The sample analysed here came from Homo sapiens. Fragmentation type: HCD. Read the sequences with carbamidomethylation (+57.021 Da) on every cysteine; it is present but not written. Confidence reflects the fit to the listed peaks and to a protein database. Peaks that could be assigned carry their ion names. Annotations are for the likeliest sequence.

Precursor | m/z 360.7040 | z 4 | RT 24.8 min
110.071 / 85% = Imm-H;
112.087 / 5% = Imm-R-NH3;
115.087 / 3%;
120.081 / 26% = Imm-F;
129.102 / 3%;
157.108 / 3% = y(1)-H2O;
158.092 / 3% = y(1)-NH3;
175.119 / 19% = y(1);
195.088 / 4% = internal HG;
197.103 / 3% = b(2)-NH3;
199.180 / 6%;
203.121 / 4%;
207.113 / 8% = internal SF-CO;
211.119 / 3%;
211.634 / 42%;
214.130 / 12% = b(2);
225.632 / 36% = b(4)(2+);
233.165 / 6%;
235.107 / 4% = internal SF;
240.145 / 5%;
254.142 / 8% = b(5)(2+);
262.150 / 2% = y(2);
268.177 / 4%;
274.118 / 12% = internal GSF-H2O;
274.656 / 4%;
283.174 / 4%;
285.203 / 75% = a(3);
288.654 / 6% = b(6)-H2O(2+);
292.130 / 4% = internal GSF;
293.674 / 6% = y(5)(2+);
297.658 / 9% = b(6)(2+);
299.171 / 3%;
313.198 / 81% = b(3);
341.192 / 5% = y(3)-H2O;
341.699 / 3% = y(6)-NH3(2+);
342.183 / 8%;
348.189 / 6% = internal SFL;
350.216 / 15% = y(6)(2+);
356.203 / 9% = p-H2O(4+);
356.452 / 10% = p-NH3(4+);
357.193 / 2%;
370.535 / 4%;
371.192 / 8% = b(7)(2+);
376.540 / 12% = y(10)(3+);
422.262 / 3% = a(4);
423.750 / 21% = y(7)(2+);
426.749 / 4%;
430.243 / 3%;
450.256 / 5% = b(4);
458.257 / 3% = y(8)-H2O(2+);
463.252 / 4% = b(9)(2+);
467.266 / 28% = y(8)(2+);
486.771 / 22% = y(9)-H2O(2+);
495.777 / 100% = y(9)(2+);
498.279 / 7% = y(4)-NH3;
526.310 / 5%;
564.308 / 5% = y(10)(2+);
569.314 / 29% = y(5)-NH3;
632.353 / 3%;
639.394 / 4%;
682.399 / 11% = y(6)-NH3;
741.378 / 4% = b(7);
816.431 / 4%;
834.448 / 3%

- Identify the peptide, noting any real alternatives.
  RGVHGSFLARPSR (confident)

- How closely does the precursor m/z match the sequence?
  The mass error is -2.5 ppm, as the calculated m/z is 360.7049.